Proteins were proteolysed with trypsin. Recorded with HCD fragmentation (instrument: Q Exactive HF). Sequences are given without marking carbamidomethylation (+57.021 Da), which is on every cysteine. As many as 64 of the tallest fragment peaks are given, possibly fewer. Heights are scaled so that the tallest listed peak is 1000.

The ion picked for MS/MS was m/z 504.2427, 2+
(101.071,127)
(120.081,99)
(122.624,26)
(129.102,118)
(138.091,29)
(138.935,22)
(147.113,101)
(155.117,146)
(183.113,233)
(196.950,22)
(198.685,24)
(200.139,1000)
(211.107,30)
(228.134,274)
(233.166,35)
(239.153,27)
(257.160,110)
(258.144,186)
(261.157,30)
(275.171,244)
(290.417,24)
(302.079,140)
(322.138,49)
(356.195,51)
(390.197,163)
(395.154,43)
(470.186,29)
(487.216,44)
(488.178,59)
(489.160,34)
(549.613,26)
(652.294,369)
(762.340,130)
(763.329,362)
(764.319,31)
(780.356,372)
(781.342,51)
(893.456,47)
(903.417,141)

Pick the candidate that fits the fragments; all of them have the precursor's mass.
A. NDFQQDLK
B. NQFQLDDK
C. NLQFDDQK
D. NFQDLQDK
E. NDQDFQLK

It's C: NLQFDDQK.

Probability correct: 0.99
Identified fragments:
101.071  imm Q
120.081  imm F
129.102  y1-H2O
147.113  y1
200.139  a2
211.107  b2-NH3
228.134  b2
257.160  y2-H2O
258.144  y2-NH3
275.171  y2
356.195  b3
390.197  y3
487.216  y4-H2O
652.294  y5
762.340  y6-H2O
763.329  y6-NH3
780.356  y6